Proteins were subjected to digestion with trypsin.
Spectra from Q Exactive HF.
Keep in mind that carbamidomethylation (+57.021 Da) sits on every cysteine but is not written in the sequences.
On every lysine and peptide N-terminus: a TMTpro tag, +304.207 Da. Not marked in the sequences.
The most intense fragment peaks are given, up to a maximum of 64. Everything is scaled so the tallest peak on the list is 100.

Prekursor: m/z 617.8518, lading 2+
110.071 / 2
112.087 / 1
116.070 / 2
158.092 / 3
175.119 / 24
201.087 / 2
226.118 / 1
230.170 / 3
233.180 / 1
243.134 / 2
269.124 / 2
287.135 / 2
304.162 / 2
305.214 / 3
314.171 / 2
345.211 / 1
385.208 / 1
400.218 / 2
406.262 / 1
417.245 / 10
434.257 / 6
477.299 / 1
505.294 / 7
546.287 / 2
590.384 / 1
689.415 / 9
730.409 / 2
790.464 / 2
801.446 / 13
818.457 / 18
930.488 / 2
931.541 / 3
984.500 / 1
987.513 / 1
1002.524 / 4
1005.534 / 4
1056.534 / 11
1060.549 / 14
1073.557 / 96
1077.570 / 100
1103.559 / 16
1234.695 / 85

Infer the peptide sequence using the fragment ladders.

The precursor ion at m/z 617.8518 carries charge 2+, so its neutral mass is 1233.689 Da.

y series | from C-terminus | start H2O + H+ (19.018):
y1 175.119: +156.101 = R
y2 304.162: +129.043 = E
y3 417.245: +113.083 = L/I
y4 546.287: +129.042 = E
y6 730.409: +184.122 = possibly A + L/I (order not shown)
y7 801.446: +71.037 = A
Subtracting the last y ion from MH+: 433.25 = E with the terminal +304.21

b ladder as read from the N-terminus, with a proton (1.007) as the base:
b1 434.257: +433.250 = E with the terminal +304.21
b2 505.294: +71.037 = A
b4 689.415: +184.121 = possibly A + L/I (order not shown)
b5 818.457: +129.042 = E
b6 931.541: +113.084 = L/I
The gap from the last b ion to the whole peptide (MH+, less water) is 285.14, which corresponds to possibly E + R, or V + W (order not shown)

These singly charged ions give only part of the sequence: EA{184.121}ELER. Each L may be isoleucine.

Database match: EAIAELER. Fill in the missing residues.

IA weighs 184.121, for the gap of 184.121.
Its calculated mass is 1233.689 Da, and the precursor gives 1233.689.

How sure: almost certain
Peaks accounted for:
112.087  Imm-R-NH3
158.092  y1-NH3
175.119  y1
287.135  y2-NH3
304.162  y2
305.214  intact tag
314.171  internal IAE
385.208  internal AIAE
400.218  y3-NH3
406.262  a1
417.245  y3
434.257  b1
477.299  a2
505.294  b2
546.287  y4
590.384  a3
689.415  b4
730.409  y6
790.464  a5
801.446  y7
818.457  b5
931.541  b6
1234.695  precursor